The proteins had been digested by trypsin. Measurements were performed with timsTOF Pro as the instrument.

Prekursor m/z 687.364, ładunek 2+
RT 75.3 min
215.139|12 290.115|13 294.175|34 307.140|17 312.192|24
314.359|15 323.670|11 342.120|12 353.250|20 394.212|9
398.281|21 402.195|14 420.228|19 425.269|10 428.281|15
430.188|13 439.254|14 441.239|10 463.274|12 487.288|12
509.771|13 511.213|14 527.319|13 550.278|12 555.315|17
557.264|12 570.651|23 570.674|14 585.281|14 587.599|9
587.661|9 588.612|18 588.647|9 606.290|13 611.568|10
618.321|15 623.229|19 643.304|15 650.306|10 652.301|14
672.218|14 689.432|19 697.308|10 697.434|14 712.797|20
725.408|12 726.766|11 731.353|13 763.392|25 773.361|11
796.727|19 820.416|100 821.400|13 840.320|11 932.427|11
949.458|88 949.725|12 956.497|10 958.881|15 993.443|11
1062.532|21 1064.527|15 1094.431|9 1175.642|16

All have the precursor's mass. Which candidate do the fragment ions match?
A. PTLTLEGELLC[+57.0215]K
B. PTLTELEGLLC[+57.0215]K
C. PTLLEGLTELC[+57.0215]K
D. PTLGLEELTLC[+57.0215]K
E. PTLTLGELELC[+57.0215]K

Selected: C, PTLLEGLTELC[+57.0215]K. Count the b and y ions that match: 5 for A, 5 for B, 10 for C, 6 for D and 5 for E.

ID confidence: confident, 99%
Annotated peaks:
* 307.140 = y2
* 420.228 = y3
* 650.306 = y5
* 763.392 = y6
* 820.416 = y7
* 949.458 = y8
* 1062.532 = y9
* 1175.642 = y10
* 312.192 = b3
* 425.269 = b4
* 290.115 = y2-NH3
* 402.195 = y7-NH3^2
* 932.427 = y8-NH3
* 294.175 = b3-H2O